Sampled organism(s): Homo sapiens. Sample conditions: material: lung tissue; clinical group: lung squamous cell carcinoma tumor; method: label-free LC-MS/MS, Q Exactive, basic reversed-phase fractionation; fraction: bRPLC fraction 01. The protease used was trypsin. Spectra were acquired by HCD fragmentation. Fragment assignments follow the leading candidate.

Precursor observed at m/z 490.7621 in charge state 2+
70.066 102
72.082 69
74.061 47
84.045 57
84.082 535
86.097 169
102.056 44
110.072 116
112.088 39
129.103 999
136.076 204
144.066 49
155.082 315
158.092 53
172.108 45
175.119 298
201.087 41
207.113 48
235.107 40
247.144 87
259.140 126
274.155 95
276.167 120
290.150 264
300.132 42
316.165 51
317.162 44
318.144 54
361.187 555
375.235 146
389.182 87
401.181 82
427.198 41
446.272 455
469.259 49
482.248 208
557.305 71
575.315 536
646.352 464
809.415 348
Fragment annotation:
| m/z | ion |
|---|---|
| 72.082 | immonium V |
| 74.061 | immonium T |
| 84.045 | immonium E-H2O |
| 84.082 | immonium K-NH3 |
| 102.056 | immonium E |
| 112.088 | immonium R-NH3 |
| 136.076 | immonium Y |
| 158.092 | y1-NH3 |
| 172.108 | b1 |
| 175.119 | y1 |
| 201.087 | internal-AE |
| 207.113 | internal-YA-CO |
| 235.107 | internal-YA |
| 259.140 | y2-NH3 |
| 276.167 | y2 |
| 317.162 | b2-H2O |
| 318.144 | b2-NH3 |
| 375.235 | y3 |
| 389.182 | b3-NH3 |
| 446.272 | y4 |
| 482.248 | prec-NH3 2+ |
| 557.305 | y5-H2O |
| 575.315 | y5 |
| 646.352 | y6 |
| 809.415 | y7 |
Call: [Carbamyl]-KYAEAVTR
Conf.: 0.99
Modifications: carbamylation on the N-terminus; Molecular formula: C42H69N13O14; Theoretical neutral mass: 979.5087 Da; Share of listed intensity explained: 58%; Bonds covered: 7 of 7; Neutral mass: 979.510 Da; Residues the ladder does not order: none